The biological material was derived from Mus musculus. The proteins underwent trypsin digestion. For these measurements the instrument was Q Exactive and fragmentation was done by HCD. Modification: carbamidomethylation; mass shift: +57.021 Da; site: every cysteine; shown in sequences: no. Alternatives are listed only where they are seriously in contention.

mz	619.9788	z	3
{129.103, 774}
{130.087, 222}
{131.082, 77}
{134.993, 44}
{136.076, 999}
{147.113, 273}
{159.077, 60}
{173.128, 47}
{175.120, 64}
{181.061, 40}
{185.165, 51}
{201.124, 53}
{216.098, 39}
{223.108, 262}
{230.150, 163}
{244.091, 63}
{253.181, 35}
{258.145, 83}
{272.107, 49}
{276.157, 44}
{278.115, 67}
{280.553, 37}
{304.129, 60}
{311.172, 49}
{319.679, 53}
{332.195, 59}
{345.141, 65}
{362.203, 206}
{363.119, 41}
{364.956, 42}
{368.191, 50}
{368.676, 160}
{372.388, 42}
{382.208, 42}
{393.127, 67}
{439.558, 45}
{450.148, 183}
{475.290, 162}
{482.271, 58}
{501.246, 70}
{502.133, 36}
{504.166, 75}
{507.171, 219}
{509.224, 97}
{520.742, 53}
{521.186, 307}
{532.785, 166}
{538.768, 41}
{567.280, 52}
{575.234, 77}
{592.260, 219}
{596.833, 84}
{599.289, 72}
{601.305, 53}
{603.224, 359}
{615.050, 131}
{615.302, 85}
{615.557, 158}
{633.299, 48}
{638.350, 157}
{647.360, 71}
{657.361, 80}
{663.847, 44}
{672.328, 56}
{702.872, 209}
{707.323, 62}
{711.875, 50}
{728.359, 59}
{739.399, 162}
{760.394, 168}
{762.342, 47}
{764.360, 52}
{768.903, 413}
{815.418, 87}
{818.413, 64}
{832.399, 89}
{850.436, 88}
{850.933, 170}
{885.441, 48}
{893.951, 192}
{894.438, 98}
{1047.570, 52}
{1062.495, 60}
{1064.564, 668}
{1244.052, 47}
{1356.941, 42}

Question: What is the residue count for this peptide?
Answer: Its length is 16 residues.

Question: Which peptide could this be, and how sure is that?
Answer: ASYNETKPEVTYISQK - 99%

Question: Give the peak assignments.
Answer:
  129.103 y_1-H2O
  130.087 y_1-NH3
  131.082 a_2
  136.076 immonium Y
  147.113 y_1
  159.077 b_2
  173.128 int. VT-CO
  201.124 int. VT
  216.098 int. SQ
  230.150 int. TK
  244.091 int. NE
  258.145 y_2-NH3
  278.115 int. YN
  304.129 b_3-H2O
  319.679 y_5^2+
  345.141 int. NET
  362.203 y_3
  475.290 y_4
  532.785 y_9^2+
  596.833 y_10^2+
  638.350 y_5
  647.360 y_11^2+
  702.872 y_12-H2O^2+
  711.875 y_12^2+
  739.399 y_6
  760.394 y_13-NH3^2+
  768.903 y_13^2+
  850.436 y_14^2+
  850.933 y_14^2+ isotope
  885.441 y_15-NH3^2+
  893.951 y_15^2+
  1064.564 y_9

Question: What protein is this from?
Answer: Testis-expressed protein 2 (Tex2, Q6ZPJ0), residues 590 to 605.

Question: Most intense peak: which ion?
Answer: That peak, m/z 136.076, is immonium Y: the immonium ion of tyrosine.

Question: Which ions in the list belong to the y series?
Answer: y1, y3, y4, y5, y6, y9, y10, y11, y12, y13, y14 and y15.

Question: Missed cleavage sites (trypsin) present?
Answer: No.